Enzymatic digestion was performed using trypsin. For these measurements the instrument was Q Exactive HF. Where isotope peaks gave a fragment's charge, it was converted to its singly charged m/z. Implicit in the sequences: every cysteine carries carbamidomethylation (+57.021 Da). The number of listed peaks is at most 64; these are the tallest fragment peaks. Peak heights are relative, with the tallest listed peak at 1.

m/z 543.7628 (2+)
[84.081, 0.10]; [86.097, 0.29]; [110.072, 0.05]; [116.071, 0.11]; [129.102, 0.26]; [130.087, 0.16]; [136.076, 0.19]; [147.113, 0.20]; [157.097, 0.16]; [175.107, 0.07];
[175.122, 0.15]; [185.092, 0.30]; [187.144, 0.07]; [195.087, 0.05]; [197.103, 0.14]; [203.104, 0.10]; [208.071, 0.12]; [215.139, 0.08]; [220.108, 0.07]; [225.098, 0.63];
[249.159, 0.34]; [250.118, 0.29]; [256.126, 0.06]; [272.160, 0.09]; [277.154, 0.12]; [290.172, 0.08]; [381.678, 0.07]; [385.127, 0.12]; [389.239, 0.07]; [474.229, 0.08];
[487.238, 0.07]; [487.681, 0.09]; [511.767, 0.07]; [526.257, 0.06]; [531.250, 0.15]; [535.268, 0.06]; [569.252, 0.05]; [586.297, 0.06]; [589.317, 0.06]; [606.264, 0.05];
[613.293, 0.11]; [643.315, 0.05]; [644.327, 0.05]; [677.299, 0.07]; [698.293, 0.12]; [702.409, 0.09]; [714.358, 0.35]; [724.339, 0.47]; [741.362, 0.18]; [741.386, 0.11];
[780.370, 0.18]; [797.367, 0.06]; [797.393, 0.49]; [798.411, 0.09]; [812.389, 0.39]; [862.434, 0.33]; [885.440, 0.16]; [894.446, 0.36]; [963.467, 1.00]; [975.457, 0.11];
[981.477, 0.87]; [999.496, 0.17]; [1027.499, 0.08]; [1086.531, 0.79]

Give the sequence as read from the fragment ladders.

A neutral mass of 1085.511 Da follows from the precursor at m/z 543.7628 with charge 2+.

Starting from water plus a proton (19.018), the y series reads from the C-terminus:
y1 147.113: +128.095 = K
y2 290.172: +143.059 = E(+14.02)
y3 389.239: +99.067 = V
y5 589.317: +200.078 = a gap, perhaps A + E
y6 702.409: +113.092 = L/I
y7 862.434: +160.025 = C(+57.02)
y8 999.496: +137.062 = H
What remains between the final y ion and the whole peptide (MH+)? 87.02 = S

b ions read from the N-terminal end; the starting point is a proton (1.007):
b2 225.098: +224.091 = a gap, perhaps H + S
b3 385.127: +160.029 = C(+57.02)
b5 569.252: +184.125 = a gap, perhaps A + L/I
b6 698.293: +129.041 = E
b7 797.367: +99.074 = V
Remainder from the last b ion to MH+ minus water: 271.14 = a gap, perhaps D + R

From b 569.252, y 589.317 and the neutral mass: 71.04 = A

Match: SHCIAEVE[Methyl]K, calculated mass 1085.518 Da. The masses do not tell L from I, so that choice is not read from the ladders.

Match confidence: probable
Fragment annotation: 147.11 [y_1], 290.17 [y_2], 389.24 [y_3], 589.32 [y_5], 702.41 [y_6], 862.43 [y_7], 999.50 [y_8], 225.10 [b_2], 385.13 [b_3], 569.25 [b_5], 698.29 [b_6], 797.37 [b_7], 129.10 [y_1-H2O], 130.09 [y_1-NH3], 272.16 [y_2-H2O], 981.48 [y_8-H2O], 197.10 [a_2], 1086.53 [p], 84.08 [imm. K-NH3], 86.10 [imm. L/I], 110.07 [imm. H]